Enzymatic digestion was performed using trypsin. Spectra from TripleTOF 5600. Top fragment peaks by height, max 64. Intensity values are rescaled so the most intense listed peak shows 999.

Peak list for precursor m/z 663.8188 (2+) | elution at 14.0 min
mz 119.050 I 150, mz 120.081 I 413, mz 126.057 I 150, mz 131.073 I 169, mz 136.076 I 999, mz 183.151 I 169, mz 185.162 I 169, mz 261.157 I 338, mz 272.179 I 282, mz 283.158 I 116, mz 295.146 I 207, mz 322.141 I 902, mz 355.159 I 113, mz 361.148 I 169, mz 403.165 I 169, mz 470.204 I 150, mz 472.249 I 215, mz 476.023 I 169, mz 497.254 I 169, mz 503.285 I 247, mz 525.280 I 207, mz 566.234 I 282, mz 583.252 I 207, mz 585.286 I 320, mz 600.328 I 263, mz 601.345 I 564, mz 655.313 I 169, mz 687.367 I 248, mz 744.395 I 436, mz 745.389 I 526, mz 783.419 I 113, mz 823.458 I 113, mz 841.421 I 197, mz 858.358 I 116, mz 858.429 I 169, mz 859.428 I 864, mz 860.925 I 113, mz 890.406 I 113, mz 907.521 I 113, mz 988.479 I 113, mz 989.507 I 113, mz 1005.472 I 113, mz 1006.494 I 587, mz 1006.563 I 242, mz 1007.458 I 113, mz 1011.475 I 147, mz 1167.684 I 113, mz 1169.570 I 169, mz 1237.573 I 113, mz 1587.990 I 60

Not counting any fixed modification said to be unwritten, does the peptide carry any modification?
No, none to report.

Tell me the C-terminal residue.
That is lysine (K).

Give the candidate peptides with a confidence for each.
TGYFNGSPLEGGK
Certainty: 0.99
Other contenders: -

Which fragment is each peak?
[(136.076, "imm. Y"), (322.141, "b_3"), (744.395, "y_8"), (120.081, "imm. F"), (261.157, "y_3"), (566.234, "b_5-NH3"), (600.328, "y_6"), (687.367, "y_7"), (503.285, "y_5"), (583.252, "b_5"), (841.421, "y_9-NH3"), (655.313, "p-NH3(2+)"), (858.429, "y_9"), (988.479, "y_10-NH3")]

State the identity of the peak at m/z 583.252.
Identity of m/z 583.252: b_5 - the first 5 residues (TGYFN), charge 1+.

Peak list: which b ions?
b3 and b5.

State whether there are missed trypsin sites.
None were missed.